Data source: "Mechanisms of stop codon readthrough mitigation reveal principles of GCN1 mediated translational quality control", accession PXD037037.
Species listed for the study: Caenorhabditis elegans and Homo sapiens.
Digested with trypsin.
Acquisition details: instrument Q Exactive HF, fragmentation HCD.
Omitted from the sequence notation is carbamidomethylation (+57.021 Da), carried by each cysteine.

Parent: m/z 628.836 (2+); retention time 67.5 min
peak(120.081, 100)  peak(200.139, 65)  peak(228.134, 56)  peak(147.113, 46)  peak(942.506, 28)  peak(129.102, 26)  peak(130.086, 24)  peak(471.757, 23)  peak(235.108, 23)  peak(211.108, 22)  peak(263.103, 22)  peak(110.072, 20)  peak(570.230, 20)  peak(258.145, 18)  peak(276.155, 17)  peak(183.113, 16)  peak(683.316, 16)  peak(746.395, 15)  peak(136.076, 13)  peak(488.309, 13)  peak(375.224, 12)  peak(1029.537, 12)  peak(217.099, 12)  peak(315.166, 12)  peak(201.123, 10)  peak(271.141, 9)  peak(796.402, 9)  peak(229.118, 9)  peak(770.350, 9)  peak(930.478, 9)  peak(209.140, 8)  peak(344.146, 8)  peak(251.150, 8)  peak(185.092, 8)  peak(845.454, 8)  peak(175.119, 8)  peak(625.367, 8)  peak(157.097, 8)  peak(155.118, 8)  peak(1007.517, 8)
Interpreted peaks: {"147.113": "y1", "488.309": "y4", "625.367": "y5", "845.454": "y7", "942.506": "y8", "471.757": "y8²⁺", "1029.537": "y9", "228.134": "b2", "315.166": "b3", "129.102": "y1-H2O", "130.086": "y1-NH3", "211.108": "b2-NH3", "200.139": "a2", "157.097": "internal SP-CO", "183.113": "internal LS-H2O", "185.092": "internal SP", "201.123": "internal LS", "229.118": "internal DI", "570.230": "internal PGYHD", "683.316": "internal PGYHDI", "110.072": "Imm-H", "136.076": "Imm-Y"}
Peptide: NLSPGYHDIIK
Probability correct: 99%
Modified residues: none; Chemical formula: C57H89N15O17; Intensity explained: 60%; Bond coverage: 6 of 10; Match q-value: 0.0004; Neutral mass: 1255.657 Da; Order not fixed by the main ion series: N1-L2, G5-Y6, D8-I10